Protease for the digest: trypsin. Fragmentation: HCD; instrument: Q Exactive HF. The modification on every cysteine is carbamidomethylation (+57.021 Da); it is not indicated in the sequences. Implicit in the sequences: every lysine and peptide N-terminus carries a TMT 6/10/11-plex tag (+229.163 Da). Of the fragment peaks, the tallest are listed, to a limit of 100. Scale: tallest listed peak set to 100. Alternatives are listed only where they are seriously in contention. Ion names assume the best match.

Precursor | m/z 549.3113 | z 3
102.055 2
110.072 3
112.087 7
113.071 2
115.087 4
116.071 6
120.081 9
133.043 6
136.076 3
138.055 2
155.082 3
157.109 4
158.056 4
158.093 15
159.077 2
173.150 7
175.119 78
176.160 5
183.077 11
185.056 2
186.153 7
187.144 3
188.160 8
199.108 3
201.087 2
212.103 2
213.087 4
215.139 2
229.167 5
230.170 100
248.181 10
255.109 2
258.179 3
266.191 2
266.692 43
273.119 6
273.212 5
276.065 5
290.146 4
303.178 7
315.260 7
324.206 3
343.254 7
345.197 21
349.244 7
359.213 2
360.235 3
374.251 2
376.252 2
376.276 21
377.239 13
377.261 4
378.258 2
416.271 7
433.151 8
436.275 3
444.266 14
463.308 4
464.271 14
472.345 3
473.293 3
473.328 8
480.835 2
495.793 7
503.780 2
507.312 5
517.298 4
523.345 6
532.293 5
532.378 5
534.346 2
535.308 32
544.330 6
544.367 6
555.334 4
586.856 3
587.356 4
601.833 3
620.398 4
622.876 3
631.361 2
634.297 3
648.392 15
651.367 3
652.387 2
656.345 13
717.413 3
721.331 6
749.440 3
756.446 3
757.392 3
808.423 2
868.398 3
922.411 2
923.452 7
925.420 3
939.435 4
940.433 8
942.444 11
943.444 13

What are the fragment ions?
175.119: y1 +R
532.378: y2 +K
266.692: y2^2
324.206: y3^2 +D
495.793: y6^2 +TLE
601.833: y8^2 +PD
651.367: y9^2 +V
345.197: b1 +D
444.266: b2 +V
656.345: b4 +PD
757.392: b5 +T
157.109: y1-H2O
158.093: y1-NH3
258.179: y2-NH3^2
416.271: a2
102.055: E immonium
112.087: R-NH3 immonium
230.170: whole tag

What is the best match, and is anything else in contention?
DVPDTLEDKR [99%]